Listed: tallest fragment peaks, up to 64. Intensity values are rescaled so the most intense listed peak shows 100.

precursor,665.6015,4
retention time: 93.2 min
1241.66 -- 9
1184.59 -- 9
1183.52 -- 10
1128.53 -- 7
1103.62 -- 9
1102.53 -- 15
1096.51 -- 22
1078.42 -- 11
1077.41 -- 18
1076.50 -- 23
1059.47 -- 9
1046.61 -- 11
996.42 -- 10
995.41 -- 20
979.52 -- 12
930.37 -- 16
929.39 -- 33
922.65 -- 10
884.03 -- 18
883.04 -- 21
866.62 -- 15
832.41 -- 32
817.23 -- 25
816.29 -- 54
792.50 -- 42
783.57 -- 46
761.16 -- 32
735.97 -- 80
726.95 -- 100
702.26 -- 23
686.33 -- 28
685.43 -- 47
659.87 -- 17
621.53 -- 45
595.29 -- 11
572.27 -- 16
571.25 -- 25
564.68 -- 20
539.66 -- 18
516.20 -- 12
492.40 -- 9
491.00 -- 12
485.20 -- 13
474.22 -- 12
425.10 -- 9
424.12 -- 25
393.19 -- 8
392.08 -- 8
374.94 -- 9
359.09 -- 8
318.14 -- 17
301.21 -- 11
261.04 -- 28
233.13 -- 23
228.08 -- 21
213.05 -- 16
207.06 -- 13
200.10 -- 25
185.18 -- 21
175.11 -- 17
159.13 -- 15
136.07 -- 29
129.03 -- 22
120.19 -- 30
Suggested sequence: IALGHHRDDILQTLFLNMFYGGK, almost certain
PTMs: none
Elemental formula: C122H187N33O32S
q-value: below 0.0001
Measured neutral mass: 2658.377 Da
Peaks accounted for:
261.04  y3
424.12  y4
571.25  y5
702.26  y6
816.29  y7
929.39  y8
1076.50  y9
595.29  y10++
185.18  b2
1128.53  b10
564.68  b10++
1241.66  b11
621.53  b11++
685.43  b12++
735.97  b13++
792.50  b14++
922.65  b16++
979.52  b17++
129.03  y1-H2O
1059.47  y9-NH3
474.22  b5-H2O
726.95  b13-H2O++
783.57  b14-H2O++
136.07  immonium Y
425.10  y4 13C
817.23  y7 13C
930.37  y8 13C
1077.41  y9 13C

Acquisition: Digested with trypsin. Peptides were fragmented with HCD and the spectra were recorded on Orbitrap Fusion. Fragment masses are of low resolution, good to about 0.5 m/z.